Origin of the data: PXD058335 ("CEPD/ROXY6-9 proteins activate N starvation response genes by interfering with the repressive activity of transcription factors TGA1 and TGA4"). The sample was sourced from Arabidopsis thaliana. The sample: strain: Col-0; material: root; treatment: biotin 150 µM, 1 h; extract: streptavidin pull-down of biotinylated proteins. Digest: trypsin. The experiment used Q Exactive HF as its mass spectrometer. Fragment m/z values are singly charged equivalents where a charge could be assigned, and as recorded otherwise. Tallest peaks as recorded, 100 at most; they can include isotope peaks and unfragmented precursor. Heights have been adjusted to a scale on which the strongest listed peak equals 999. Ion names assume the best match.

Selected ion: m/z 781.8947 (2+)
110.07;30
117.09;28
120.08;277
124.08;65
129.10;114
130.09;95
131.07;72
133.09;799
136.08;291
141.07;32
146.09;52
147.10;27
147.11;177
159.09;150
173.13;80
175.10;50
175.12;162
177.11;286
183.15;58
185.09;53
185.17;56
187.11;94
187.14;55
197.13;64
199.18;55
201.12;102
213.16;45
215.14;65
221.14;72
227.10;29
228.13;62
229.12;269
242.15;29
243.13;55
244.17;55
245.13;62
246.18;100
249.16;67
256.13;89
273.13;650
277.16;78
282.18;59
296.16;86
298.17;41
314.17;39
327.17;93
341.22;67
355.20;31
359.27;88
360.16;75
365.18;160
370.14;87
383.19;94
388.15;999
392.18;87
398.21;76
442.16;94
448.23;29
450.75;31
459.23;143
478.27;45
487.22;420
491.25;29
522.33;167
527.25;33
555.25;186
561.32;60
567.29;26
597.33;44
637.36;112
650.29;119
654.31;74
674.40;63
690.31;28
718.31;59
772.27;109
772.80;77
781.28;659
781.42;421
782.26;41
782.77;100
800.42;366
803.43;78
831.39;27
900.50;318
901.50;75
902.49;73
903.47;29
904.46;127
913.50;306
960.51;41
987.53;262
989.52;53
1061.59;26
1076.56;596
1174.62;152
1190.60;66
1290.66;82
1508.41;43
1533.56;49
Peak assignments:
129.10 y1-H2O+
130.09 y1-NH3+
136.08 Imm-Y
147.11 y1+
185.17 internal LV-CO
201.12 internal LD-CO
213.16 internal LV
229.12 internal LD
245.13 a2+
246.18 y2+
249.16 internal YI-CO
273.13 b2+
277.16 internal YI
359.27 y3+
360.16 a3+
370.14 b3-H2O+
388.15 b3+
392.18 internal IYD
442.16 internal YDY
459.23 a4+
487.22 b4+
491.25 internal LDVY
522.33 y4+
555.25 internal YIYD
637.36 y5+
650.29 b5+
800.42 y6+
913.50 y7+
1076.56 y8+
1290.66 y10+
First choice: (fo)-MLDVYIYDYLVK, good
Formula: C75H111N13O21S | Precursor mass error: +0.7 ppm | Bond coverage: 10 of 11 | Neutral mass: 1561.775 Da | Residues the ladder does not order: M1-L2